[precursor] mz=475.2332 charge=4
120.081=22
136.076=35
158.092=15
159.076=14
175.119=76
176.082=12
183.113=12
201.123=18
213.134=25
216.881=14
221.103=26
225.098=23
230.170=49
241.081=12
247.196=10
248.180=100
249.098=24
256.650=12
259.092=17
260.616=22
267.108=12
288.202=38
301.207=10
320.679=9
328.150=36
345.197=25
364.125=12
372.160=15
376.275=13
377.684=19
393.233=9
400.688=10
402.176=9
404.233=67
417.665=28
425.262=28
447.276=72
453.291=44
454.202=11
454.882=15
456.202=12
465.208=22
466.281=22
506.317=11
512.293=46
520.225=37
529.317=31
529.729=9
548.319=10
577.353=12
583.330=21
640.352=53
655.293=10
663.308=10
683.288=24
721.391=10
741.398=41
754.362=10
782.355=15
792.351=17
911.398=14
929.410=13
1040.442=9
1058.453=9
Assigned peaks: imm. Y at 136.076, y1-NH3 at 158.092, TG internal at 159.076, y1 at 175.119, VT-H2O internal at 183.113, VT internal at 201.123, y3²⁺ at 213.134, SH internal at 225.098, EE-H2O internal at 241.081, b2-H2O at 249.098, y4²⁺ at 256.650, EE internal at 259.092, b4-H2O²⁺ at 260.616, b2 at 267.108, y2 at 288.202, y6²⁺ at 320.679, b3-H2O at 364.125, b6²⁺ at 400.688, y3 at 425.262, b7-H2O²⁺ at 456.202, b7²⁺ at 465.208, y4 at 512.293, b4-H2O at 520.225, b8²⁺ at 529.729, y5 at 583.330, y6 at 640.352, b5-H2O at 683.288, y7 at 741.398, b6-H2O at 782.355, b7-H2O at 911.398, b7 at 929.410, b8-H2O at 1040.442, b8 at 1058.453
Best match: EHDRYVEEVTGASHIR
ID confidence: confident
PTMs: none | Calculated monoisotopic mass: 1896.9078 Da | From protein: Hemocyanin type 1 (A0A7R6RYX0) | Protein positions: 1261-1276

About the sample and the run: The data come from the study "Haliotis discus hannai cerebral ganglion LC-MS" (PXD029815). Source species: Haliotis discus hannai. The sample: run type: fraction series; material: cerebral ganglion; time of day: 00:00 (group D) and 12:00 (group L) mixed in TMT set. Digestion protease: trypsin. The peptide ions were fragmented by HCD; the mass spectrometer was LTQ FT.